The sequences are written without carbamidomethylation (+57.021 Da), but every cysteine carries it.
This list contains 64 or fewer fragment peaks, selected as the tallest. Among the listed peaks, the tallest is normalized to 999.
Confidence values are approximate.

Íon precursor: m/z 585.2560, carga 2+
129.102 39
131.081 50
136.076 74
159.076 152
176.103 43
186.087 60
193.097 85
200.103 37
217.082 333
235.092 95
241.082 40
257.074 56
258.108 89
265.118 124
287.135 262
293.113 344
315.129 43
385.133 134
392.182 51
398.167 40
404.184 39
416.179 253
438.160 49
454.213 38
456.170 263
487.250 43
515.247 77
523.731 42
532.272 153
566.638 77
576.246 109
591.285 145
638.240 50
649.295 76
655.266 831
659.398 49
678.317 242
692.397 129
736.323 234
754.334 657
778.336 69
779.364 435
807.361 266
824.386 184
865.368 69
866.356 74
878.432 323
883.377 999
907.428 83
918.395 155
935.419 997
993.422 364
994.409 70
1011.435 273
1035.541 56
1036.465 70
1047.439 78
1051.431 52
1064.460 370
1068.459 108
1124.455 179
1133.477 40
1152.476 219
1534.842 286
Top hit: TGQEVAQAQES with a sodium ion in place of a proton (+21.982 Da) (unlocalised) [highly likely]
Protein match: Protein FAM107B (Fam107b, Q3TGF2)
Residues: 121-131
Taxon: Mus musculus
Annotated peaks:
| m/z | ion |
|---|---|
| 883.377 | y8 |
| 655.266 | y6 |
| 754.334 | y7 |
| 1064.460 | b10 |
| 993.422 | y9-H2O |
| 1011.435 | y9 |
| 456.170 | y4 |
| 287.135 | b3 |
| 416.179 | b4 |
| 736.323 | y7-H2O |
| 159.076 | b2 |
| 385.133 | y3 |
| 576.246 | precursor-H2O^2 |
| 1068.459 | y10 |
| 258.108 | QE internal |
| 1047.439 | b10-NH3 |
| 515.247 | b5 |
| 866.356 | y8-NH3 |
| 1036.465 | a10 |
| 994.409 | y9-NH3 |
| 865.368 | y8-H2O |
| 186.087 | GQ internal |
| 257.074 | y2 |
| 1051.431 | y10-NH3 |
| 131.081 | a2 |
| 638.240 | y6-NH3 |
| 438.160 | y4-H2O |
| 315.129 | GQE internal |
| 487.250 | a5 |
| 398.167 | b4-H2O |
| 200.103 | AQ internal |

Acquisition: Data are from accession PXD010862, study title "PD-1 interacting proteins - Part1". The analysed material came from Mus musculus. The sample: material: CD4+ effector T cells; extract: Strep-Tactin affinity purification of PD-1 complexes. For digestion, trypsin was used. MS used: Orbitrap Fusion Lumos. Fragment m/z values are singly charged equivalents where a charge could be assigned, and as recorded otherwise.